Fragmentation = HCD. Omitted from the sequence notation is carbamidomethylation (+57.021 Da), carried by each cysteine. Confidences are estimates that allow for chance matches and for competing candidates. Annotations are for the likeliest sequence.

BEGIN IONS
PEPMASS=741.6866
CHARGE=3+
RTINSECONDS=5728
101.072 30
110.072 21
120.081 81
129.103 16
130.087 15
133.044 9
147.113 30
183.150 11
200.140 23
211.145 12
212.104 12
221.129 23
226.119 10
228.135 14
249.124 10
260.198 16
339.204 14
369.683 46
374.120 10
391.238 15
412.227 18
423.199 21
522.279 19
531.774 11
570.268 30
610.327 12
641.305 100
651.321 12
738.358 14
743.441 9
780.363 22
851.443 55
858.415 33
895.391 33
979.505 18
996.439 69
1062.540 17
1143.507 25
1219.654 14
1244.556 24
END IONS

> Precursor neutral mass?
The calculation (m/z − 1.00728) × 3 returns 2222.038 Da.

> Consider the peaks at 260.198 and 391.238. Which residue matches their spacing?
Subtraction gives 131.040, which matches the residue mass of methionine (M) (131.040).

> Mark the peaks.
ion	m/z
imm Q	101.072
imm H	110.072
imm F	120.081
y1-H2O+	129.103
y1-NH3+	130.087
y1+	147.113
int. PL-CO	183.150
int. PL	211.145
b4++	212.104
int. TF-CO	221.129
int. TF	249.124
y2+	260.198
int. PLQ	339.204
b7++	369.683
int. DEE	374.120
y3+	391.238
b4+	423.199
y4+	522.279
b10-H2O++	531.774
b5+	570.268
b6+	641.305
y5+	651.321
b7+	738.358
y6+	780.363
b8+	851.443
y7+	895.391
b9+	979.505
y8+	996.439
b10-H2O+	1062.540
y9+	1143.507
y10+	1244.556

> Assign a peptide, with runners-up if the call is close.
N(+0.98)GIHFAPLQTFTDEEMMIK (99%)

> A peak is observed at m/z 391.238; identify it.
The ion at m/z 391.238 is y3+, corresponding to the last 3 residues (MIK), charge 1+.

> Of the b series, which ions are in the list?
b4, b5, b6, b7, b8 and b9.